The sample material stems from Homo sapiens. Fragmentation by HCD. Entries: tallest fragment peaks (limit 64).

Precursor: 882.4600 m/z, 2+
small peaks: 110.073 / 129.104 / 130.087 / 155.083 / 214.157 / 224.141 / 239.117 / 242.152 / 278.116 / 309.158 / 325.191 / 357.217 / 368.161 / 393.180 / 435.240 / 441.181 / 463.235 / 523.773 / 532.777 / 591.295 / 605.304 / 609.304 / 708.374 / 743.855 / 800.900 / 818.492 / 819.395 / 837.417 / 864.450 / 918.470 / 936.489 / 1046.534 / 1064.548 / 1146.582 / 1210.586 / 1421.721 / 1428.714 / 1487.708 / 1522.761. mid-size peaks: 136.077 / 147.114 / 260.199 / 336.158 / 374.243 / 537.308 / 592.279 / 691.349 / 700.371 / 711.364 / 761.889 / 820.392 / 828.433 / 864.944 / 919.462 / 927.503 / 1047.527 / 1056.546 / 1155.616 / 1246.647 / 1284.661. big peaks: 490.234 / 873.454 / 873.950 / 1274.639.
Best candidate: QLTHEVEVQYYNIK
Confidence in the match: confident, 99%
PTMs: none
Share of listed intensity explained: 74%
Observed mass: 1762.905 Da
Identified fragments:
873.95,prec-NH3^2+
873.45,prec-H2O^2+
1155.62,y9
592.28,b5-NH3
1056.55,y8
136.08,imm(Y)
711.36,y11^2+
1284.66,y10
374.24,y3
1047.53,b9-NH3
761.89,y12^2+
147.11,y1
820.39,b7-NH3
537.31,y4
700.37,y5
691.35,b6-NH3
927.50,y7
828.43,y6
260.20,y2
919.46,b8-NH3
463.24,b4-NH3
1210.59,b10-NH3
1064.55,b9
936.49,b8
1421.72,y11
1522.76,y12
532.78,b9^2+
239.12,TH internal
1046.53,b9-H2O
110.07,imm(H)
214.16,a2
837.42,b7
591.30,b5-H2O
609.30,b5
523.77,b9-H2O^2+
129.10,y1-H2O
278.12,YN internal
357.22,y3-NH3
242.15,b2
441.18,YYN internal
605.30,b10-H2O^2+
743.86,b12-H2O^2+
368.16,THE internal
325.19,b3-H2O
918.47,b8-H2O
224.14,b2-H2O
800.90,b13-NH3^2+
130.09,y1-NH3
708.37,b6